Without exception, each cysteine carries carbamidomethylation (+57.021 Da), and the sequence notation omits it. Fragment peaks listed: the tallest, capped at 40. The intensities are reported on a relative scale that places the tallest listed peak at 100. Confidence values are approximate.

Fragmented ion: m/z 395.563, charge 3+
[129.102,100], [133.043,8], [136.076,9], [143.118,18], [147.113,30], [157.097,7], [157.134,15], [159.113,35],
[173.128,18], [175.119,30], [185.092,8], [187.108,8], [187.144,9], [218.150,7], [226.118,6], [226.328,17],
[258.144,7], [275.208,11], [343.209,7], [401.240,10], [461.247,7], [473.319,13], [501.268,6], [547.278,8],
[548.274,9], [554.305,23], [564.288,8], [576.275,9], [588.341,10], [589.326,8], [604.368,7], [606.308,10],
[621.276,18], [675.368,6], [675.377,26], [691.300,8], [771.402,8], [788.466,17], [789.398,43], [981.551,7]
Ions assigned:
129.102,y1-H2O+
147.113,y1+
159.113,a2+
187.108,b2+
275.208,y2+
343.209,b3+
501.268,y4-NH3+
554.305,b5+
981.551,y8-NH3+
Proposed sequence: SVRPNLQDKK
Probability correct: 0.99
PTMs: none | Explained intensity: 37% | Bond coverage: 5 of 9

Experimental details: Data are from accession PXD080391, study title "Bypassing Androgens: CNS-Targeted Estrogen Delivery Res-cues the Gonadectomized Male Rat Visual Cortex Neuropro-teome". Origin (species): Rattus norvegicus. Experimental condition: strain: Brown Norway; material: visual cortex; treatment: orchiectomy. The digest was prepared with trypsin. Mass spectrometer used: Orbitrap Exploris 480.